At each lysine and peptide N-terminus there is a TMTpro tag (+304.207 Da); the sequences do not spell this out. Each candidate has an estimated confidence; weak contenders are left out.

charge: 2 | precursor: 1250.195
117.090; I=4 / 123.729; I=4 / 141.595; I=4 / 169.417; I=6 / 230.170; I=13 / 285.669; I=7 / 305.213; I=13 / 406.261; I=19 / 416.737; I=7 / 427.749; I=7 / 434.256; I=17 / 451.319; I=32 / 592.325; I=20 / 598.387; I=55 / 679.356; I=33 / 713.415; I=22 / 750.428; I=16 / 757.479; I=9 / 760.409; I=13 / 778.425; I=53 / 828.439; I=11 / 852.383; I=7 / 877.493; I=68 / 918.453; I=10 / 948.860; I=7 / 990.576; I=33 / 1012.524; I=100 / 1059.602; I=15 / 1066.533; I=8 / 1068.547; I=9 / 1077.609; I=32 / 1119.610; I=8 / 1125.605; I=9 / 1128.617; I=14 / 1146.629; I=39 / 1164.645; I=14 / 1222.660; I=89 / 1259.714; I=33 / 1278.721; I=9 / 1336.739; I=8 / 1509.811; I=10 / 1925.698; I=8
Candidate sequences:
1. TGESVVLSSIPLPSDDFK (99%)
Mods: only the fixed ones; Theoretical neutral mass: 2498.3765 Da; Organism: Mus musculus; Order not shown by the fragments: G2-E3, P13-S14
Peak assignments: 451.319 = y1 +K, 598.387 = y2 +F, 713.415 = y3 +D, 828.439 = y4 +D, 1012.524 = y6 +PS, 1125.605 = y7 +L, 1222.660 = y8 +P, 1509.811 = y11 +SSI, 406.261 = b1 +T, 592.325 = b3 +GE, 679.356 = b4 +S, 778.425 = b5 +V, 877.493 = b6 +V, 990.576 = b7 +L, 1077.609 = b8 +S, 1164.645 = b9 +S, 760.409 = b5-H2O, 1059.602 = b8-H2O, 1146.629 = b9-H2O, 1259.714 = b10-H2O, 750.428 = a5, 305.213 = cleaved tag

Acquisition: Species of origin: Mus musculus. Sample details: strain: C57BL/6J; genotype: wild type; mixed in run: ages 6, 15, 24 and 30 months. Proteins were subjected to digestion with trypsin. Acquired on Orbitrap Fusion Lumos.